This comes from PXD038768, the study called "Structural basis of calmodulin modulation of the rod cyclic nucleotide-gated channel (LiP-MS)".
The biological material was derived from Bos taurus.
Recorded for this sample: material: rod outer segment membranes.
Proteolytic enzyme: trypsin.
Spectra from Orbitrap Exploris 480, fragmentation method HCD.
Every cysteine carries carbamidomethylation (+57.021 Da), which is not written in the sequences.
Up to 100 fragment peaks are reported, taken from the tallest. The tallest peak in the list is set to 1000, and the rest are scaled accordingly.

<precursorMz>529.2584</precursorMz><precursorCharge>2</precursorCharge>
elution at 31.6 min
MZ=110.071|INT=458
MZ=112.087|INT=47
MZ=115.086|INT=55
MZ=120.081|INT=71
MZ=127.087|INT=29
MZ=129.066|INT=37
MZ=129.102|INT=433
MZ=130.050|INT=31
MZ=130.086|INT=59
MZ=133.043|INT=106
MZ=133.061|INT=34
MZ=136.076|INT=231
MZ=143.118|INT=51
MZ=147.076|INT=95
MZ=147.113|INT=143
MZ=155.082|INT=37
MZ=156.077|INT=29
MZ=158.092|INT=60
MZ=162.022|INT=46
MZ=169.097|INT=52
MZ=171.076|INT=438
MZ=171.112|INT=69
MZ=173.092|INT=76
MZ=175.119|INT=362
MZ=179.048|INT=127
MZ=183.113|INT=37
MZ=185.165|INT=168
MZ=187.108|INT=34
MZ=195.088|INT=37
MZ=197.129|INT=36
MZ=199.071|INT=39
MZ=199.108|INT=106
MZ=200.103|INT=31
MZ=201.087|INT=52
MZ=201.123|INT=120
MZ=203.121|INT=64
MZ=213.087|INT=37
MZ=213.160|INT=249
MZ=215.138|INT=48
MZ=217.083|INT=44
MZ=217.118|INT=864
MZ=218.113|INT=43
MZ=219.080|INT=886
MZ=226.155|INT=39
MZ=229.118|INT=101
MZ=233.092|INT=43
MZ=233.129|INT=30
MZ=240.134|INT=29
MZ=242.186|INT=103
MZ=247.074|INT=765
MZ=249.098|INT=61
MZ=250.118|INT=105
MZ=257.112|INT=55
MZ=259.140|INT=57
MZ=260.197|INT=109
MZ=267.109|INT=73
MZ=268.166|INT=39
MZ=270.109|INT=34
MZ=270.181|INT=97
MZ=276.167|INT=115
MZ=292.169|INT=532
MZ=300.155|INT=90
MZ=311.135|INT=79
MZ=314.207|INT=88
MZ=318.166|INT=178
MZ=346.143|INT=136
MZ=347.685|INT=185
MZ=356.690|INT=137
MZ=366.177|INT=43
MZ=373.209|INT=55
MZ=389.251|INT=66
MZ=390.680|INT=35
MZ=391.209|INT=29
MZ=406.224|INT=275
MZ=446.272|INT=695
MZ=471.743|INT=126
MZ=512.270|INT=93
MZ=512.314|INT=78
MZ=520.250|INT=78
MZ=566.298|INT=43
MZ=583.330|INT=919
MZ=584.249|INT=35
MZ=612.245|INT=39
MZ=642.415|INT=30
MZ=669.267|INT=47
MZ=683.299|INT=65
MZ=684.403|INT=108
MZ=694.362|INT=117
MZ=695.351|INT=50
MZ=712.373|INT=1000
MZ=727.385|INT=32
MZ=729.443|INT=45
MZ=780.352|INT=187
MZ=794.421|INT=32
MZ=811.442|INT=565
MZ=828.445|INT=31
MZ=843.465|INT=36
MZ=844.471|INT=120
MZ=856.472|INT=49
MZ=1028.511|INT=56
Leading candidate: DMVEHGITR (prob. 0.99)
PTMs: none
Monoisotopic mass: 1056.5022 Da
Precursor mass error: +0.0 ppm
Intensity explained: 58%
Bonds covered: 8 of 8
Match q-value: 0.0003
Source protein: Retinal-specific phospholipid-transporting ATPase ABCA4 (ABCA4, F1MWM0)
Organism: Bos taurus
Explained peaks: 175.119 y1, 276.167 y2, 389.251 y3, 446.272 y4, 583.330 y5, 292.169 y5++, 712.373 y6, 356.690 y6++, 811.442 y7, 406.224 y7++, 471.743 y8++, 247.074 b2, 346.143 b3, 612.245 b5, 669.267 b6, 158.092 y1-NH3, 259.140 y2-NH3, 566.298 y5-NH3, 694.362 y6-H2O, 695.351 y6-NH3, 347.685 y6-H2O++, 794.421 y7-NH3, 219.080 a2, 584.249 a5, 520.250 parent-H2O++, 143.118 int GI-CO, 171.112 int GI, 195.088 int HG, 197.129 int IT-H2O, 201.123 int VE-CO, 215.138 int IT, 229.118 int VE, 249.098 int EH-H2O, 267.109 int EH, 366.177 int VEH, 110.071 immonium H, 112.087 immonium R-NH3